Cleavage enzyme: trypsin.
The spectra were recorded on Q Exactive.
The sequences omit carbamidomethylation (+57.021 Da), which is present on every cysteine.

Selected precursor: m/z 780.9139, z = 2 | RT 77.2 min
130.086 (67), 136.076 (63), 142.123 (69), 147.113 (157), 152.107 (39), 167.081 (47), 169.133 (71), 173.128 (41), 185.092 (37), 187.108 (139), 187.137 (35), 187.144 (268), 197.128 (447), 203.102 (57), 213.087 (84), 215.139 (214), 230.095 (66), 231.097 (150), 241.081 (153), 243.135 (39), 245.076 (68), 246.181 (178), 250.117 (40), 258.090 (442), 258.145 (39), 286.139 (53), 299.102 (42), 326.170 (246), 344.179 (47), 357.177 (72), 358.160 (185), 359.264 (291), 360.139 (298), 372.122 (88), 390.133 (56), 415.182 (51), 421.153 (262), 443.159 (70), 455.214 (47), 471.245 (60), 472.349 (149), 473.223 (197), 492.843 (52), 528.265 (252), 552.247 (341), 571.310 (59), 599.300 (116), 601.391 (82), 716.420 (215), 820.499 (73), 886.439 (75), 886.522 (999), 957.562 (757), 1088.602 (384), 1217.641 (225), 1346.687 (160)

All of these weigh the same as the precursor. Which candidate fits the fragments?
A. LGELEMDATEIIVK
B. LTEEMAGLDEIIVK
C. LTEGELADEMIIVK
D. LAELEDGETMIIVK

B
Matched b and y fragment ions: 5 for A, 14 for B, 8 for C and 4 for D.

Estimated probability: 99%
Marked peaks: 886.522 = y8, 957.562 = y9, 197.128 = b2-H2O, 1088.602 = y10, 360.139 = internal-TEE, 359.264 = y3, 187.144 = a2, 326.170 = b3-H2O, 1217.641 = y11, 716.420 = y6, 215.139 = b2, 473.223 = b4, 358.160 = internal-LDE, 246.181 = y2, 1346.687 = y12, 147.113 = y1, 231.097 = internal-TE, 472.349 = y4, 372.122 = internal-EEM-H2O, 213.087 = internal-TE-H2O, 601.391 = y5, 357.177 = internal-AGLD, 245.076 = internal-DE, 130.086 = y1-NH3, 471.245 = internal-LDEI, 203.102 = internal-TE-CO, 390.133 = internal-EEM, 286.139 = internal-GLD, 415.182 = internal-GLDE, 344.179 = b3, 455.214 = b4-H2O, 243.135 = internal-EI